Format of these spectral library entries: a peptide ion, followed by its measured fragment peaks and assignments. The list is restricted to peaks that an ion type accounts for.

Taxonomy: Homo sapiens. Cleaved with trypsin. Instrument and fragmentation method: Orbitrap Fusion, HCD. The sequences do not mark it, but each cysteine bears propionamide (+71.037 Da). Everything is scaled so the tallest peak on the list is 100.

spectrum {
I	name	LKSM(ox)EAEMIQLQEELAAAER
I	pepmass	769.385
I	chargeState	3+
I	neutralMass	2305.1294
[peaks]
175.120;50 "y1"
214.156;17 "internal IQ-CO"
242.150;48 "internal IQ"
375.200;42 "y3"
446.239;44 "y4"
517.277;77 "y5"
630.360;50 "y6"
759.400;56 "y7"
805.387;21 "b7"
870.440;19 "y8-H2O"
888.447;100 "y8"
936.414;59 "b8"
999.479;40 "y9-NH3"
1016.510;86 "y9"
1049.503;44 "b9"
1129.579;60 "y10"
}
Est. probability: 95%